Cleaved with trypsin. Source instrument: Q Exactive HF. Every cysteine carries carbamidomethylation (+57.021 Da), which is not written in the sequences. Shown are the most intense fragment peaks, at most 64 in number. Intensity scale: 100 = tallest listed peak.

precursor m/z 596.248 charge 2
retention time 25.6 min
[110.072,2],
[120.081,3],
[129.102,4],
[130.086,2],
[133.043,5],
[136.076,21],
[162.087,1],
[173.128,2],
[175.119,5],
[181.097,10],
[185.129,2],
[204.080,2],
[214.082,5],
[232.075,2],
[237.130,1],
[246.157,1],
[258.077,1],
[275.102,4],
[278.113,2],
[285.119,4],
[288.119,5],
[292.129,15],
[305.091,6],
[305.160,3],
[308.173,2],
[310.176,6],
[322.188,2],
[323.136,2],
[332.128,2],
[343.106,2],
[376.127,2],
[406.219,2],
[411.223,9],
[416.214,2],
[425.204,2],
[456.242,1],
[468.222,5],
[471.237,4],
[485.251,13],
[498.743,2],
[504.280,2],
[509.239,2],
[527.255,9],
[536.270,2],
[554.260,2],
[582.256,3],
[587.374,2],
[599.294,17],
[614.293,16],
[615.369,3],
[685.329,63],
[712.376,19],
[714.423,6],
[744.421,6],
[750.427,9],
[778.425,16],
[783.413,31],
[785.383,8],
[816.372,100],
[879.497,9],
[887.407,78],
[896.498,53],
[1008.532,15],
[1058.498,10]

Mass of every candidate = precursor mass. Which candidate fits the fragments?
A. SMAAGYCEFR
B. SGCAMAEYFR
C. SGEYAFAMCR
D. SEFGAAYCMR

B fits best. How many b and y ions match? 2 for A, 9 for B, 1 for C and 1 for D.

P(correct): 0.99
Interpreted peaks:
  120.081 F immonium
  133.043 C(cam) immonium
  136.076 Y immonium
  175.119 y1
  204.080 int(CA-CO)
  232.075 int(CA)
  305.091 b3
  305.160 y2-NH3
  322.188 y2
  332.128 int(MAE)
  376.127 b4
  468.222 y3-NH3
  485.251 y3
  614.293 y4
  685.329 y5
  816.372 y6
  887.407 y7